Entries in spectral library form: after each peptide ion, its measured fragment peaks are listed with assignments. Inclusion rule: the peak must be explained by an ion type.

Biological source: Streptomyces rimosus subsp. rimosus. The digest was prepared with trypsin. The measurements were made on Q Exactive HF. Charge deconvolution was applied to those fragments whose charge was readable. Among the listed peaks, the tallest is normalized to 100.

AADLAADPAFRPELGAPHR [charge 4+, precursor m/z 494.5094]
143.082, 11 [b2]
175.120, 33 [y1]
258.109, 16 [b3]
300.156, 10 [internal-ADL]
876.464, 5 [y8]
1179.646, 13 [y10]
1250.679, 19 [y11]
1330.715, 7 [y12-NH3]
1347.732, 100 [y12]
1462.773, 5 [y13]
1533.800, 4 [y14]
1604.836, 11 [y15]
Estimated confidence: almost certain, 99%

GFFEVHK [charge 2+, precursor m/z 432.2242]
102.056, 1 [imm E]
110.072, 23 [imm H]
120.081, 94 [imm F]
129.103, 6 [y1-H2O]
130.087, 5 [y1-NH3]
147.113, 8 [y1]
177.103, 100 [a2]
205.098, 14 [b2]
209.140, 2 [internal-VH-CO]
237.136, 8 [internal-VH]
249.124, 5 [internal-FE-CO]
266.162, 13 [y2-H2O]
267.148, 4 [y2-NH3]
277.119, 7 [internal-FE]
284.173, 27 [y2]
348.167, 2 [internal-EVH-H2O]
365.231, 1 [y3-H2O]
366.178, 7 [internal-EVH]
383.242, 17 [y3]
481.205, 1 [b4]
494.273, 6 [y4-H2O]
512.284, 15 [y4]
641.343, 5 [y5-H2O]
659.353, 60 [y5]
806.421, 5 [y6]
Estimated confidence: almost certain, 99%

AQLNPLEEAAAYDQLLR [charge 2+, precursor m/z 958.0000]
136.076, 3 [imm Y]
172.109, 2 [a2]
175.120, 9 [y1]
183.077, 11 [b2-NH3]
183.150, 7 [internal-PL-CO]
200.104, 47 [b2]
200.139, 2 [internal-LN-CO]
211.145, 5 [internal-PL]
212.103, 2 [internal-NP]
228.135, 5 [internal-LN]
242.150, 3 [internal-QL]
288.204, 3 [y2]
313.188, 12 [b3]
325.188, 4 [internal-LNP]
340.188, 7 [internal-PLE]
356.193, 2 [internal-QLN]
410.201, 5 [b4-NH3]
427.231, 6 [b4]
454.234, 2 [internal-NPLE]
469.230, 5 [internal-PLEE]
507.258, 4 [b5-NH3]
524.282, 2 [b5]
529.348, 17 [y4]
540.269, 4 [internal-PLEEA]
611.307, 3 [internal-PLEEAA]
620.347, 2 [b6-NH3]
644.376, 6 [y5]
807.438, 13 [y6]
878.475, 21 [y7]
949.512, 25 [y8]
1020.550, 27 [y9]
1131.584, 4 [y10-H2O]
1149.592, 32 [y10]
1260.626, 5 [y11-H2O]
1278.636, 32 [y11]
1391.721, 11 [y12]
1470.765, 4 [y13-H2O]
1488.773, 100 [y13]
1584.801, 2 [y14-H2O]
1602.817, 18 [y14]
1715.899, 8 [y15]
Estimated confidence: almost certain, 99%

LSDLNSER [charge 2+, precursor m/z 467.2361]
84.045, 3 [imm E-H2O]
86.097, 100 [imm L/I]
112.087, 8 [imm R-NH3]
158.093, 6 [y1-NH3]
173.129, 11 [a2]
175.120, 27 [y1]
183.113, 3 [b2-H2O]
201.124, 8 [b2]
298.140, 3 [b3-H2O]
505.237, 4 [y4]
618.322, 7 [y5]
733.352, 9 [y6]
820.382, 16 [y7]
Estimated confidence: almost certain, 99%

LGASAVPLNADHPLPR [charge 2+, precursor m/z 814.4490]
159.078, 2 [internal-AS]
171.113, 3 [b2]
175.120, 3 [y1]
230.115, 1 [internal-ASA]
240.135, 1 [internal-SAV-H2O]
242.151, 2 [b3]
258.145, 2 [internal-SAV]
272.173, 3 [y2]
287.136, 6 [internal-GASA]
311.172, 6 [b4-H2O]
329.183, 3 [b4]
355.198, 3 [internal-SAVP]
372.226, 3 [a5]
382.210, 4 [b5-H2O]
400.220, 9 [b5]
471.296, 4 [a6]
481.279, 3 [b6-H2O]
482.314, 3 [y4]
499.289, 2 [b6]
511.254, 2 [internal-PLNAD]
619.371, 24 [y5]
648.314, 3 [internal-PLNADH]
734.398, 1 [y6]
805.429, 2 [y7]
919.475, 3 [y8]
1032.570, 2 [y9]
1112.589, 4 [y10-NH3]
1129.615, 100 [y10]
1228.688, 8 [y11]
1299.720, 2 [y12]
Estimated confidence: almost certain, 99%

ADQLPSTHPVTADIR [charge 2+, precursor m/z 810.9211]
175.120, 6 [y1]
187.072, 6 [b2]
244.094, 3 [internal-DQ]
271.175, 2 [y2-NH3]
287.136, 3 [a3]
288.204, 61 [y2]
297.120, 2 [b3-H2O]
298.104, 2 [b3-NH3]
315.131, 42 [b3]
400.219, 2 [a4]
423.200, 6 [internal-PSTH]
428.214, 5 [b4]
454.754, 1 [y8++]
484.243, 1 [internal-PVTAD]
575.314, 3 [y5]
674.387, 1 [y6]
709.380, 3 [y13-NH3++]
771.438, 41 [y7]
801.919, 2 [p-H2O++]
822.413, 3 [a8]
832.395, 2 [b8-H2O]
850.406, 6 [b8]
908.498, 11 [y8]
1009.548, 4 [y9]
1096.571, 7 [y10]
1130.546, 1 [b11-NH3]
1147.573, 2 [b11]
1176.608, 4 [y11-NH3]
1193.631, 100 [y11]
1306.716, 7 [y12]
1333.642, 14 [b13]
1434.780, 2 [y13]
Estimated confidence: almost certain, 99%